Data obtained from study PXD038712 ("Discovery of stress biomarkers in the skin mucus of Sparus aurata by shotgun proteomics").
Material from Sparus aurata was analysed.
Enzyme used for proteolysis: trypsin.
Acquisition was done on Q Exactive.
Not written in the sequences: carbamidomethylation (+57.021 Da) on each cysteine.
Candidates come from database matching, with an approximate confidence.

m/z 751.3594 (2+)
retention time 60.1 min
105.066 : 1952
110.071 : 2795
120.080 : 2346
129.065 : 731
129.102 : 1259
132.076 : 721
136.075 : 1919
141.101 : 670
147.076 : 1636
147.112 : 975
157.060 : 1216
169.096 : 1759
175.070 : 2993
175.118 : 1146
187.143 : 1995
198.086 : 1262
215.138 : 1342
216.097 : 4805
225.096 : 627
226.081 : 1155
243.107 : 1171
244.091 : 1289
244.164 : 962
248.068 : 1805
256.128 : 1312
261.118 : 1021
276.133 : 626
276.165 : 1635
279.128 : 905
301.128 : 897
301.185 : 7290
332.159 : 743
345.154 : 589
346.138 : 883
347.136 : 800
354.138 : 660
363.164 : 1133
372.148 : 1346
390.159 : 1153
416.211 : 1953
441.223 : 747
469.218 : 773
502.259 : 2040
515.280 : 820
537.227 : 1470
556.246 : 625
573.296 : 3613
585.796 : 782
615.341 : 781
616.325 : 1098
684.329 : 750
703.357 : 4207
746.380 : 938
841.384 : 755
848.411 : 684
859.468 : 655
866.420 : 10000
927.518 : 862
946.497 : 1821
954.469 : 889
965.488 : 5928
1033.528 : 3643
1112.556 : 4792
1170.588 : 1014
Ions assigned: 120.08 immonium F; 129.10 y1-18; 136.08 immonium Y; 147.08 a2; 147.11 y1; 157.06 b2-18; 175.07 b2; 198.09 internal-SQ-18; 216.10 internal-SQ; 244.09 b3-18; 244.16 y2; 276.13 internal-QF; 301.19 y3; 345.15 internal-SQF-18; 363.16 internal-SQF; 372.15 b4-18; 390.16 b4; 416.21 y4; 515.28 y5; 537.23 b5; 616.33 y6; 703.36 y7; 848.41 y8-18; 866.42 y8; 965.49 y9; 1112.56 y10
Suggested sequence: SSSQFVYSTVDGPK, 0.99
Modified residues: none | Elemental formula: C66H100N16O24 | Calculated monoisotopic mass: 1500.7096 Da | Mass error: -3.6 ppm | Intensity explained: 57% | Cleavages seen: 11 of 13 | Protein's organism: Sparus aurata | Observed mass: 1500.704 Da | Residues whose order the peaks leave open: S3-Q4